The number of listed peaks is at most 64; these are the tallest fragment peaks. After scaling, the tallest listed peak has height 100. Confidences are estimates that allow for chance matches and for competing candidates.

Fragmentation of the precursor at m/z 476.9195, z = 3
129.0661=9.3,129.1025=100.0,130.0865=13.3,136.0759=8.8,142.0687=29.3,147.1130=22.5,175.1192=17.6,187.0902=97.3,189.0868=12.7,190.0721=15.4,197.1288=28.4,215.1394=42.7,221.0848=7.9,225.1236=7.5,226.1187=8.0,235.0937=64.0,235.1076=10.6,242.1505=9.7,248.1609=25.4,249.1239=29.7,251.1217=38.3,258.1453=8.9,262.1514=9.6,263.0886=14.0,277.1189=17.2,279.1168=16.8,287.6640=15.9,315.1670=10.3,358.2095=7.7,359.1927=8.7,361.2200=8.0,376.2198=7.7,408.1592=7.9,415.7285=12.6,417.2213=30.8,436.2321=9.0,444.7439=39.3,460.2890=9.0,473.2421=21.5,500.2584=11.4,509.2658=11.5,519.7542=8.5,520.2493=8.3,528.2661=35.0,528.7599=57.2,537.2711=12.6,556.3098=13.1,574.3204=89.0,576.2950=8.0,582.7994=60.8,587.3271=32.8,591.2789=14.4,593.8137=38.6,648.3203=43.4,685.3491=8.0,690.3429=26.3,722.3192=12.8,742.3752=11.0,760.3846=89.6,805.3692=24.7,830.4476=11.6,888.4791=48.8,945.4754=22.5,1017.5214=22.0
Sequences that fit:
  EILQDKDGLNQR	firm, 99%
Formula: C59H101N19O22
Calculated monoisotopic mass: 1427.7369 Da
Cleavages seen: 7 of 11
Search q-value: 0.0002
Observed mass: 1427.737 Da
Residues the ladder does not order: E1-I2, K6-D7, G8-L9, N10-Q11
Fragment matches: y1 at 175.1192; a2 at 215.1394; b2-H2O at 225.1236; y7^2+ at 415.7285; y3 at 417.2213; y8^2+ at 473.2421; y9-H2O^2+ at 528.2661; y9-NH3^2+ at 528.7599; y9^2+ at 537.2711; y5 at 587.3271; y10^2+ at 593.8137; y7 at 830.4476; y8 at 945.4754
Probable second peptide in the scan: MMFEKGEPTQTK [z=3] - y1 at 147.1130; y2 at 248.1609; b2 at 263.0886; y3 at 376.2198; y5 at 574.3204; y7 at 760.3846; y8 at 888.4791; y9 at 1017.5214

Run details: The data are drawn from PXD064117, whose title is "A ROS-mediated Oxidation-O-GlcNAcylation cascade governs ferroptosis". The sample analysed here came from Homo sapiens. The proteins were cleaved with trypsin. Spectra were acquired by HCD fragmentation; the instrument was Orbitrap Fusion Lumos.